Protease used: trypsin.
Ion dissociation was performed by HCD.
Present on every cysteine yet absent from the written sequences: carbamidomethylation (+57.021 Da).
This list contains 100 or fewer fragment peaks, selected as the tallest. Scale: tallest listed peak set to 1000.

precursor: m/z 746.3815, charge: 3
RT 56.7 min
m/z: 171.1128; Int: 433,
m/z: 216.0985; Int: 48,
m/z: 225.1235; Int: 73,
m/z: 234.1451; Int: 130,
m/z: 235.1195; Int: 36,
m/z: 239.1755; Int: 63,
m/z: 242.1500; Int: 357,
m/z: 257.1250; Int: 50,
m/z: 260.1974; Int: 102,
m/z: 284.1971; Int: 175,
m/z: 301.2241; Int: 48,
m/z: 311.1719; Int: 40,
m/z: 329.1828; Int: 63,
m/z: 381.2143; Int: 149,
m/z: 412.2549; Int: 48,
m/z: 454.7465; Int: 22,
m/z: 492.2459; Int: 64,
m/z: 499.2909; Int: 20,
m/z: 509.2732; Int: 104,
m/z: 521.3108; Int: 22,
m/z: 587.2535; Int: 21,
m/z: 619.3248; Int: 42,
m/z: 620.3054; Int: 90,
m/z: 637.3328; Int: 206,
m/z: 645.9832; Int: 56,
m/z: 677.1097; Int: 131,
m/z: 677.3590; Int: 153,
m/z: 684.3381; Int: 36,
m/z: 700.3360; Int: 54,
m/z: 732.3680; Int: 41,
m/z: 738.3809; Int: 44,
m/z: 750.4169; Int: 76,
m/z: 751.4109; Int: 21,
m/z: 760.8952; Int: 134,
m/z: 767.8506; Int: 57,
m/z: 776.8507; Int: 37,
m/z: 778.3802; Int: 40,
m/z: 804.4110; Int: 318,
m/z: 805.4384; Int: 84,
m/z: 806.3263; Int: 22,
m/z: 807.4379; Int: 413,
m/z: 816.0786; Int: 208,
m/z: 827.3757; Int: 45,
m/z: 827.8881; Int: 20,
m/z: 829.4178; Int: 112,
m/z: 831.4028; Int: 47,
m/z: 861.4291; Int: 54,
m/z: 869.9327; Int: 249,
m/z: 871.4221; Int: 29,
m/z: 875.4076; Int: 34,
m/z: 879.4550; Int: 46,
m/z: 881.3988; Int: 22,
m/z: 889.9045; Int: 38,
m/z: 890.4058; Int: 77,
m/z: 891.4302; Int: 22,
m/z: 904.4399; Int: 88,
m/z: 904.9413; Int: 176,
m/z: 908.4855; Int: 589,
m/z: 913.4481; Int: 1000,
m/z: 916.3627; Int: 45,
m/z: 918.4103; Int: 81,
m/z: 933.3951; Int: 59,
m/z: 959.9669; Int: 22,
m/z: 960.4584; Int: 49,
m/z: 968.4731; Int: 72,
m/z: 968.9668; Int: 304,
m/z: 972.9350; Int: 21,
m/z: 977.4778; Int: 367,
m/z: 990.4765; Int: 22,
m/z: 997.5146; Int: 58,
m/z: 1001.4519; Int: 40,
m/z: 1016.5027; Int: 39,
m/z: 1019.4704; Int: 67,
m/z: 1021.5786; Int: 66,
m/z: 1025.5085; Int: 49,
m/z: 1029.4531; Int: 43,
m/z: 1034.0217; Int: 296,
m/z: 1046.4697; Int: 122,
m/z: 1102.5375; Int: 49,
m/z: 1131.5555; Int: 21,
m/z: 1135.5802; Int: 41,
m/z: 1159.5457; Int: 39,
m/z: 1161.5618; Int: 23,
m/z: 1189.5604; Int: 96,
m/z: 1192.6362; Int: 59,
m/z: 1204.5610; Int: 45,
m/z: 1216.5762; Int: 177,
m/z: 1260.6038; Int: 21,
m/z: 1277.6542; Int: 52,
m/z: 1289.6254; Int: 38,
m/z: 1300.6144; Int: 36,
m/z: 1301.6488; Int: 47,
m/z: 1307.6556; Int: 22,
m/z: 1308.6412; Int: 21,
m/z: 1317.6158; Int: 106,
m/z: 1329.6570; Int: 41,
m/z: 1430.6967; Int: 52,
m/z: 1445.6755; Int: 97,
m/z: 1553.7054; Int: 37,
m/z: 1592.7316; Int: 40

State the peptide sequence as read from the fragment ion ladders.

The precursor m/z of 746.3815 at charge 3+ translates to a neutral mass of 2236.123 Da.

y series | from C-terminus | start H2O + H+ (19.018):
y2 234.1451: +215.1273 = a gap (could be K + S, in either order)
y3 381.2143: +147.0692 = F
y4 509.2732: +128.0589 = Q
y5 637.3328: +128.0596 = Q
y6 750.4169: +113.0841 = L/I
y7 807.4379: +57.0210 = G
y8 908.4855: +101.0476 = T
y9 1021.5786: +113.0931 = L/I
y11 1192.6362: +171.0576 = a gap (could be G + N, in either order)
y12 1307.6556: +115.0194 = D
Remaining mass between the last y ion and MH+: 929.47 = unidentified residues

b series, N-terminal end first, starting from the mass of a proton (1.007):
b2 171.1128: +170.1055 = a gap (could be A + V, or G + L/I, in either order)
b3 284.1971: +113.0843 = L/I
b4 412.2549: +128.0578 = Q
b5 499.2909: +87.0360 = S
b 1102.5375: +603.2466 = unidentified residues
b 1216.5762: +114.0387 = N
b 1329.6570: +113.0808 = L/I
b 1430.6967: +101.0397 = T

b 499.2909 plus y 1307.6556 differs from the neutral mass plus two protons by 431.19 = unidentified residues
b 1102.5375 plus y 1192.6362 differs from the neutral mass plus two protons by 57.04 = G

Sequence with mass gaps: [170.1055]LQS[431.19]DGNLTGLQQF[215.1273]. Mass does not tell L from I, so L stands for either.

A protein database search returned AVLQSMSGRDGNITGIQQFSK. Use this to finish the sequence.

170.1055: AV, 170.106 by calculation
431.19: MSGR, 431.195 by calculation
215.1273: SK, 215.127 by calculation
Peptide mass: 2236.127 Da (calculated).

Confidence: almost certain, 99%
Fragment matches: b2 = 171.1128 | internal-QS = 216.0985 | y2 = 234.1451 | internal-LQ = 242.1500 | internal-QQ = 257.1250 | b3 = 284.1971 | internal-LQS-18 = 311.1719 | internal-LQS = 329.1828 | y3 = 381.2143 | b4 = 412.2549 | y8^2 = 454.7465 | y4-17 = 492.2459 | b5 = 499.2909 | y4 = 509.2732 | y5-18 = 619.3248 | y5-17 = 620.3054 | y5 = 637.3328 | b7-17 = 700.3360 | y6 = 750.4169 | y14^2 = 760.8952 | y15^2 = 804.4110 | y7 = 807.4379 | y16^2 = 869.9327 | y17-18^2 = 904.4399 | y17-17^2 = 904.9413 | y8 = 908.4855 | y17^2 = 913.4481 | y18-18^2 = 968.4731 | y18-17^2 = 968.9668 | y18^2 = 977.4778 | y9 = 1021.5786 | y19-17^2 = 1025.5085 | y19^2 = 1034.0217 | b11 = 1102.5375 | y11 = 1192.6362 | b12 = 1216.5762 | y12 = 1307.6556 | b13 = 1329.6570 | b14 = 1430.6967